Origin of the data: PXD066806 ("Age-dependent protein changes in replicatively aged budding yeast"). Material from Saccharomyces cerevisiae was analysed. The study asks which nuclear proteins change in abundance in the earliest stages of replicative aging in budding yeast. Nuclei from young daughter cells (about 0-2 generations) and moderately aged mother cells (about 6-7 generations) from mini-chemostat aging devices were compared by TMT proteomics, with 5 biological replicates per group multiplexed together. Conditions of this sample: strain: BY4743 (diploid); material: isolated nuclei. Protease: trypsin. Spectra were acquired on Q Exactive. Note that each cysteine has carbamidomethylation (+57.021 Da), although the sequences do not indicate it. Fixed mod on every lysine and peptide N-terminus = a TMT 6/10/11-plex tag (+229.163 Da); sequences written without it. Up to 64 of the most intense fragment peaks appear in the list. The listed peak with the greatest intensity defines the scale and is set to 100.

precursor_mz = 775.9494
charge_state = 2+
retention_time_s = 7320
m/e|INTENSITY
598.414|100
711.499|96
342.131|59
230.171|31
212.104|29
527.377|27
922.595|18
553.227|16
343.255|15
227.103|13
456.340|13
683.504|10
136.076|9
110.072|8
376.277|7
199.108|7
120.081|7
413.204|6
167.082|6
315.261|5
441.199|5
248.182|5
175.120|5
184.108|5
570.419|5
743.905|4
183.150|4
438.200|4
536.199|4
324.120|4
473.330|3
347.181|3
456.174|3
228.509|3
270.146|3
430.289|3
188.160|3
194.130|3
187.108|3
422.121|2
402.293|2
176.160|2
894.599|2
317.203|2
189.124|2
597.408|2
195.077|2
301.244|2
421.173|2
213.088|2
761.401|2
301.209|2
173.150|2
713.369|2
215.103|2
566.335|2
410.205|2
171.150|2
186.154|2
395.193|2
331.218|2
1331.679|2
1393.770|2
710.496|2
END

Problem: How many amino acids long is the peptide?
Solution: The peptide has 13 residues.

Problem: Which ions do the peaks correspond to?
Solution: y2 at 189.124 | b1 at 343.255 | b2 at 456.340 | b3 at 527.377 | b4 at 598.414 | b5 at 711.499 | b7 at 922.595 | a1 at 315.261 | a4 at 570.419 | a5 at 683.504 | a7 at 894.599 | internal PN-CO at 184.108 | internal DV-CO at 187.108 | internal PE-CO at 199.108 | internal PN at 212.104 | internal DV at 215.103 | internal PE at 227.103 | internal PED-H2O at 324.120 | internal PED at 342.131 | internal PNPE at 438.200 | internal PEDV at 441.199 | internal NPED at 456.174 | internal PNPED at 553.227 | intact tag at 230.171

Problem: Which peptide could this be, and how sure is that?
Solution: IIAAIPNPEDVVA
Match confidence: secure
Competing matches: none

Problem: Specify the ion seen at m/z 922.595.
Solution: m/z 922.595 is identified as b7, representing the first 7 residues (IIAAIPN), charge 1+.

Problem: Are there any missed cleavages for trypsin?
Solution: No site was missed.